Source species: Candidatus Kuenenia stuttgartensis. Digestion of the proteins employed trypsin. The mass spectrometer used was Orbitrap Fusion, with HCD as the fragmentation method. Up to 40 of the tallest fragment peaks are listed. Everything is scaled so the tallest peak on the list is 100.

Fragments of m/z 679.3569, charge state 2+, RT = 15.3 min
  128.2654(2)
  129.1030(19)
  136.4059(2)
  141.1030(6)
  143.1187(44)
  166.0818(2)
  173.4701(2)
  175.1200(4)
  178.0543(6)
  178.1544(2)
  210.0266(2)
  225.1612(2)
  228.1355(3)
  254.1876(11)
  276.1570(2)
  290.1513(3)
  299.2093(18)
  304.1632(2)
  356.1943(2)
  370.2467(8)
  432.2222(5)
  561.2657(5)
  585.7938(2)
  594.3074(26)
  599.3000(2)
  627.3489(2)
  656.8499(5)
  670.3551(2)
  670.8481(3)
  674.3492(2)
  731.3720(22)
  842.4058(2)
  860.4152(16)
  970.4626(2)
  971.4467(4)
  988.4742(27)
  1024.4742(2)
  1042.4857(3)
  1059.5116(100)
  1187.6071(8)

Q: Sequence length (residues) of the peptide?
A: 11 residues.

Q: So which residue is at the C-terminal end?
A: That is arginine (R).

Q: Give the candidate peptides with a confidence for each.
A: [Carbamidomethyl]-LKAQEGIEQER
Estimated probability: 0.85

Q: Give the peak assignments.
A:
y9: 1059.5116
a1: 143.1187
y8: 988.4742
y10^2: 594.3074
y6: 731.3720
b2: 299.2093
y7: 860.4152
b3: 370.2467
y10: 1187.6071
y4: 561.2657
y3: 432.2222
y8-NH3: 971.4467
y1: 175.1200
precursor-NH3^2: 670.8481
y9-NH3: 1042.4857
b5: 627.3489
y8-H2O: 970.4626
y10-NH3^2: 585.7938
y5: 674.3492
y7-H2O: 842.4058
y2: 304.1632
precursor-H2O^2: 670.3551